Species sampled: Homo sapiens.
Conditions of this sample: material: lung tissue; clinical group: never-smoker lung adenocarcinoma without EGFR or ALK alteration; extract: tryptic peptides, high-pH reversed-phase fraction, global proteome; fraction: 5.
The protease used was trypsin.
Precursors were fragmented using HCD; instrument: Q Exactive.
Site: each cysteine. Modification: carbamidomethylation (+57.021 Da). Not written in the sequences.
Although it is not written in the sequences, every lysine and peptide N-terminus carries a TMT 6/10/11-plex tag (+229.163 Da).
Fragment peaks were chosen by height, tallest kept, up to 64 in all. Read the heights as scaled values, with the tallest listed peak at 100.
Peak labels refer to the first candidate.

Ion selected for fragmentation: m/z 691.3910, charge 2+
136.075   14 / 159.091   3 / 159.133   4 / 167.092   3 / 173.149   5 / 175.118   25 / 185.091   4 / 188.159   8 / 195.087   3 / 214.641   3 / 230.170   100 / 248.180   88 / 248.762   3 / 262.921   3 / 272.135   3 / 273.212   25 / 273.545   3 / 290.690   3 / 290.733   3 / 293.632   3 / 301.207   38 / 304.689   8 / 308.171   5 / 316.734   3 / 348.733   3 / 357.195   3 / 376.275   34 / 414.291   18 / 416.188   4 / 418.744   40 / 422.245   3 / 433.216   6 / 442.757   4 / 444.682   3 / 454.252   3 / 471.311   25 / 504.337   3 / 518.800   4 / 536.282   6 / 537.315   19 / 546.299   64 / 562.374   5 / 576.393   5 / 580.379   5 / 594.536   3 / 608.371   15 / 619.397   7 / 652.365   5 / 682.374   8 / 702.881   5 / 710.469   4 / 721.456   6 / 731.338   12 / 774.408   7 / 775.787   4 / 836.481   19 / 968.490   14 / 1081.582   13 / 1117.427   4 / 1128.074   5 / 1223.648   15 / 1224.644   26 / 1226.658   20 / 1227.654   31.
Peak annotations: [(175.118, "y1"), (433.216, "y4"), (546.299, "y5"), (774.408, "y7"), (968.490, "y9"), (1081.582, "y10"), (301.207, "b1"), (414.291, "b2"), (471.311, "b3"), (608.371, "b4"), (721.456, "b5"), (836.481, "b6"), (418.744, "b6++"), (518.800, "b8++"), (272.135, "y2-NH3"), (416.188, "y4-NH3"), (273.212, "a1"), (580.379, "a4"), (308.171, "int LGH"), (230.170, "tag ion")]
Possible peptides:
1) ALGHLDLSGNR, near certain
Modified residues: only the fixed ones
Monoisotopic mass: 1380.7677 Da
Error: -0.1 ppm
Intensity explained: 52%
Bonds covered: 9 of 10
From protein: Leucine-rich alpha-2-glycoprotein (LRG1, P02750)
Position in protein: 165-175
Protein's organism: Homo sapiens
Measured neutral mass: 1380.767 Da